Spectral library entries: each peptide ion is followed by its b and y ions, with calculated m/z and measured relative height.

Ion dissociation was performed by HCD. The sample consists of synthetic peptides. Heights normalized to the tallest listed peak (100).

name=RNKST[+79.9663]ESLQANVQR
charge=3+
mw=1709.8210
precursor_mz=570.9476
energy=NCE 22
175.119 9 [y1]
303.178 12 [y2]
334.150 16 [b5 2+]
358.196 10 [y6 2+]
398.671 17 [b6 2+]
402.246 10 [y3]
442.187 28 [b7 2+]
498.729 37 [b8 2+]
516.289 47 [y4]
522.775 9 [y9 2+]
562.758 58 [b9 2+]
587.326 100 [y5]
598.277 11 [b10 2+]
655.298 17 [b11 2+]
704.833 20 [b12 2+]
715.385 93 [y6]
768.862 19 [b13 2+]
828.469 32 [y7]
915.501 22 [y8]

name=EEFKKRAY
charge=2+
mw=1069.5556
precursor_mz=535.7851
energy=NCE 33
182.081 8 [y1]
259.092 36 [b2]
333.208 18 [y5 2+]
406.742 97 [y6 2+]
409.219 40 [y3]
409.730 6 [b6 2+]
445.248 47 [b7 2+]
471.264 23 [y7 2+]
537.314 100 [y4]
665.409 60 [y5]
812.478 70 [y6]

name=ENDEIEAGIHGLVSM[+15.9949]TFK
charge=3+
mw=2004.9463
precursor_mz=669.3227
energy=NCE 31
147.113 31 [y1]
244.093 17 [b2]
294.181 33 [y2]
359.120 14 [b3]
395.229 8 [y3]
488.162 9 [b4]
518.268 68 [y9 2+]
542.264 7 [y4]
574.810 6 [y10 2+]
603.321 31 [y11 2+]
629.296 25 [y5]
638.840 74 [y12 2+]
703.361 100 [y13 2+]
759.903 83 [y14 2+]
824.424 16 [y15 2+]
841.449 14 [y7]
881.938 29 [y16 2+]
898.470 68 [y8]
938.959 6 [y17 2+]
1035.529 47 [y9]
1148.613 4 [y10]
1205.635 5 [y11]
1405.714 4 [y13]

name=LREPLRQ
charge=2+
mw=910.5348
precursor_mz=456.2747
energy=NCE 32
147.076 59 [y1]
270.192 24 [b2]
383.240 26 [b6 2+]
399.235 21 [b3]
399.733 29 [y6 2+]
496.288 21 [b4]
513.314 100 [y4]
609.372 18 [b5]
642.357 63 [y5]

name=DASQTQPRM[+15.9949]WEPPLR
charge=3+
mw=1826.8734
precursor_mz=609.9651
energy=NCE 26
175.119 2 [y1]
187.071 33 [b2]
241.658 6 [y4 2+]
274.103 9 [b3]
385.256 2 [y3]
402.162 4 [b4]
482.309 39 [y4]
503.210 6 [b5]
550.787 2 [y8 2+]
599.313 96 [y9 2+]
611.351 5 [y5]
663.343 30 [y10 2+]
713.867 100 [y11 2+]
777.896 34 [y12 2+]
797.430 2 [y6]
821.412 79 [y13 2+]

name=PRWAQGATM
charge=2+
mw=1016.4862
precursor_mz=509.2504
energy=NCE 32
150.058 85 [y1]
251.106 76 [y2]
254.161 19 [b2]
320.172 6 [b5 2+]
322.143 2 [y3]
348.682 11 [b6 2+]
384.201 7 [b7 2+]
434.725 6 [b8 2+]
440.240 6 [b3]
511.278 18 [b4]
639.336 39 [b5]
696.358 55 [b6]
767.395 100 [b7]
868.442 20 [b8]
920.441 3 [y8]